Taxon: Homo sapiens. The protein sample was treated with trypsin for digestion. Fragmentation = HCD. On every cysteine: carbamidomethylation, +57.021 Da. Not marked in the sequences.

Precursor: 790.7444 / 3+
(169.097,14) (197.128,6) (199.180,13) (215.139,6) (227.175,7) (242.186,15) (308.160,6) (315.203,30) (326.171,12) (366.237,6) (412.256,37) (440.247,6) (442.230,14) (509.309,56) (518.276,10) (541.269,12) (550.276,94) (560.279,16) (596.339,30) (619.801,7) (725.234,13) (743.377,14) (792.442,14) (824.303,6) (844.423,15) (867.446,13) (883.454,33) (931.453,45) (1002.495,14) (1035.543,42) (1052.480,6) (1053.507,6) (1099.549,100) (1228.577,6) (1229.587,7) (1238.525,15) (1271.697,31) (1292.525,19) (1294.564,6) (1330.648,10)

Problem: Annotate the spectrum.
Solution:
- 315.203: y3 +PAK
- 412.256: y4 +P
- 509.309: y5 +P
- 596.339: y6 +S
- 743.377: y7 +M(ox)
- 844.423: y8 +T
- 931.453: y9 +S
- 1002.495: y10 +A
- 1099.549: y11 +P
- 550.276: y11++
- 1228.577: y12 +E
- 242.186: b2 +LK
- 1271.697: b12
- 1035.543: y11-CH4SO
- 518.276: y11-CH4SO++
- 541.269: y11-H2O++
- 169.097: internal PA
- 197.128: internal PV
- 1229.587: y12 isotope

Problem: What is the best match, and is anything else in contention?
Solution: LKSPVLSNTTTEPASTM(ox)SPPPAK
ID confidence: confident

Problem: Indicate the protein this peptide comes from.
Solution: Ubiquitin carboxyl-terminal hydrolase 36 (USP36, Q9P275), residues 665 to 687.

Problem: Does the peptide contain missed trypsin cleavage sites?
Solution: 1, after K2.

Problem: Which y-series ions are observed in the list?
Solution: y3, y4, y5, y6, y7, y8, y9, y10, y11 and y12.